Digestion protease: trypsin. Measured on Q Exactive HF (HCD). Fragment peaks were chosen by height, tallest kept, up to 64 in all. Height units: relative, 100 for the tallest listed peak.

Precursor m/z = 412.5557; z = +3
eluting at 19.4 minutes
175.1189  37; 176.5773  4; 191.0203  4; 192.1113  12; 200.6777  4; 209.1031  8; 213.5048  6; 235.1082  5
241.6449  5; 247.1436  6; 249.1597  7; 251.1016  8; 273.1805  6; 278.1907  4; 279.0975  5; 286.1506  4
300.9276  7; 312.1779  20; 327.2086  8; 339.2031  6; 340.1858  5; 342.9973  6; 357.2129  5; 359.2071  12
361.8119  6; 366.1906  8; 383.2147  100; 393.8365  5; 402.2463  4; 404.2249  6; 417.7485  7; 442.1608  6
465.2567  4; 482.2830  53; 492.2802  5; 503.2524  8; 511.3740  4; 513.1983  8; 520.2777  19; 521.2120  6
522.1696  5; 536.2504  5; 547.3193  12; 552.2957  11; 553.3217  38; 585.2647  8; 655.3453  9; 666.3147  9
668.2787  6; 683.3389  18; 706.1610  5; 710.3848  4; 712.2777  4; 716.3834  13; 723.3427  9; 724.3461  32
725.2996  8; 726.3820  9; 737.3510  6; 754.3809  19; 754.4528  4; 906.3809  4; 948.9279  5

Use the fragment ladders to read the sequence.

The precursor is at m/z 412.5557, its charge is 3+, and its neutral mass is 1234.645 Da.

y series, C-terminal residue first, counted from water plus a proton (19.018):
y1 175.1189: +156.1011 = R
y2 312.1779: +137.0590 = H
y3 383.2147: +71.0368 = A
y4 482.2830: +99.0683 = V
y5 553.3217: +71.0387 = A
y6 716.3834: +163.0617 = Y
Interval from the last y ion to the full peptide (MH+): 519.27 = a gap, left open

Beginning at a proton (1.007), read the b ions from the N-terminus:
b? 357.2129: +356.2056 = a gap, left open
b? 520.2777: +163.0648 = Y
b? 683.3389: +163.0612 = Y
b? 754.3809: +71.0420 = A

Reading, N- to C-terminus: [356.2056 Da]YYAVAHR (unresolved stretches are given as masses).

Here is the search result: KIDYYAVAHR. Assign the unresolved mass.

Gap 356.2056 -> KID (356.206)
Total: 1234.646 Da calculated, 1234.645 Da from the precursor.

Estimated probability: 99%
Fragment annotation: 175.1189 y1, 312.1779 y2, 383.2147 y3, 192.1113 y3(2+), 482.2830 y4, 241.6449 y4(2+), 553.3217 y5, 716.3834 y6, 357.2129 b3, 520.2777 b4, 683.3389 b5, 754.3809 b6, 366.1906 y3-NH3, 465.2567 y4-NH3, 339.2031 b3-H2O, 340.1858 b3-NH3, 503.2524 b4-NH3, 666.3147 b5-NH3, 737.3510 b6-NH3, 492.2802 a4, 655.3453 a5, 726.3820 a6, 209.1031 internal-AH, 235.1082 internal-YA, 251.1016 internal-DY-CO, 279.0975 internal-DY, 442.1608 internal-DYY, 513.1983 internal-DYYA